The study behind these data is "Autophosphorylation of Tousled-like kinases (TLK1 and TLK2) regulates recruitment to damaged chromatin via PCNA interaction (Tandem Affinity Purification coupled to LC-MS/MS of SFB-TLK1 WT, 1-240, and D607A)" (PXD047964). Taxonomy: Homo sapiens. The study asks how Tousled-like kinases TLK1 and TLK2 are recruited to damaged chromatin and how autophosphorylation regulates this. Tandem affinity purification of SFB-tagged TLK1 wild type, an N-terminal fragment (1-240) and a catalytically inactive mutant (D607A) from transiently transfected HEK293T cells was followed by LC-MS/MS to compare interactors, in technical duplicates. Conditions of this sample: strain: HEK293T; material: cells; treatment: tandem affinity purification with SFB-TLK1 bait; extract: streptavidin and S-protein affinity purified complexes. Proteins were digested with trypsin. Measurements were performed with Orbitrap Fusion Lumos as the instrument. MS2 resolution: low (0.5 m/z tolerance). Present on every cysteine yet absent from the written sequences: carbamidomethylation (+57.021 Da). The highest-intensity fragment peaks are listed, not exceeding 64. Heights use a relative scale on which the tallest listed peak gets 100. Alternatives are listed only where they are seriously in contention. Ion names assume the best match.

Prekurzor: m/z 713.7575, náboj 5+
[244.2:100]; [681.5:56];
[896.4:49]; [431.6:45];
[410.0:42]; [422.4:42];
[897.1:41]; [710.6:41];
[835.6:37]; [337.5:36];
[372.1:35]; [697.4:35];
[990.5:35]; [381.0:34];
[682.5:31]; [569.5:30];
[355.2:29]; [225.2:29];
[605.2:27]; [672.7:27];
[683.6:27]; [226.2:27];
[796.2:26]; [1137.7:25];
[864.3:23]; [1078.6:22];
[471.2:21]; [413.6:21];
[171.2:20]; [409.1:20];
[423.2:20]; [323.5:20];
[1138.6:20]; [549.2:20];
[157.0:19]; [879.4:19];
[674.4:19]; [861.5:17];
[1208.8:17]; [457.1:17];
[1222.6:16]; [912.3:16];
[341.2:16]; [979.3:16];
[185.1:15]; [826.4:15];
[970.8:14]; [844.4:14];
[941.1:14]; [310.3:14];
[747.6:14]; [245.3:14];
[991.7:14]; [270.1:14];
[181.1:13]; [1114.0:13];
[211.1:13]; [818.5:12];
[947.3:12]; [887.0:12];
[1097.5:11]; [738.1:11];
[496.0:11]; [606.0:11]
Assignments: y2 = 244.2 | y3 = 372.1 | y4 = 471.2 | y6 = 681.5 | y6++ = 341.2 | y7 = 818.5 | y7++ = 410.0 | y9 = 990.5 | y9++ = 496.0 | y10 = 1137.7 | y10++ = 569.5 | y14++ = 747.6 | y15++ = 796.2 | b8 = 879.4 | y3-NH3 = 355.2 | b2-H2O = 225.2 | b17-H2O++ = 887.0 | y26+++ or b17++ = 896.4 | y6 13C = 682.5 | y9 13C = 991.7 | y10 13C = 1138.6
Call: QNSHSHSTPSSSVRPNSPSPTALAFGDHPIVQPK
Probability: 0.90
Modified residues: none
Monoisotopic mass: 3563.7506 Da
Precursor mass error: +0.2 ppm
Matched intensity: 40%
Backbone bonds with an ion: 10 of 33
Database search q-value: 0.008
From protein: Serine/threonine-protein kinase tousled-like 1 (TLK1, Q9UKI8)
Species: Homo sapiens
Order taken from the database: Q1-T8, P9-S19, T21-A24, G26-D27, P29-I30, P33-K34